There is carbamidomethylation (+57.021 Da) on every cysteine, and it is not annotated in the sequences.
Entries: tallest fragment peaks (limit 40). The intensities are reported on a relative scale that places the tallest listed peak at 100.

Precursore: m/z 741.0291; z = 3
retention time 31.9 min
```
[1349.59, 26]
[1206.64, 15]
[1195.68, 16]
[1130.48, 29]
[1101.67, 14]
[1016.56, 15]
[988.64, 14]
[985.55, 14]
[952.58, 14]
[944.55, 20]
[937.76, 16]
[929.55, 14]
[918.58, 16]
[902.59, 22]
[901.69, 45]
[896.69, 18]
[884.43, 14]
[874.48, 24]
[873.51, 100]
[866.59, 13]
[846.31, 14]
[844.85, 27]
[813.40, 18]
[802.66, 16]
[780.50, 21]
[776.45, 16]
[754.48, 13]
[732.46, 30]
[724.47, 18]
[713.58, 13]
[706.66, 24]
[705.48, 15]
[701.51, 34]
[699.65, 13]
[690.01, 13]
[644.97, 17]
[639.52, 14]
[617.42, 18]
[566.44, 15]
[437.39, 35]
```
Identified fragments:
873.51	y(9)
437.39	y(9)++
1130.48	b(11)
944.55	y(10)
802.66	b(16)++
776.45	y(8)
705.48	y(7)
1206.64	y(12)
639.52	b(12)++
884.43	b(9)-H2O
Suggested sequence: ASEDGRGQTIDFAPASEALTGK
Probability: 90%
Molecular formula: C93H149N27O36
Calculated mass: 2220.0659 Da
Intensity explained: 32%
Cleavages seen: 7 of 21
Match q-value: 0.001
Precursor neutral mass: 2220.065 Da

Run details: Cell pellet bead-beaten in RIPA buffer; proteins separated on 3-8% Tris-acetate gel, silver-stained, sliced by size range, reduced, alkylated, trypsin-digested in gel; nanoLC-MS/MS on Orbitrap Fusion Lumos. Recorded for this sample: run type: fraction series; organism: Candidatus Nanohaloarchaeum antarcticus with Halorubrum lacusprofundi (enrichment co-culture); material: cells (whole cell protein extract); extract: SDS-PAGE gel slice, in-gel trypsin digest; fraction: gel slice below 52 kDa. Proteins were cut into peptides with trypsin. Note that the instrument was Orbitrap Fusion Lumos. Expect fragment mass errors of up to 0.5 m/z.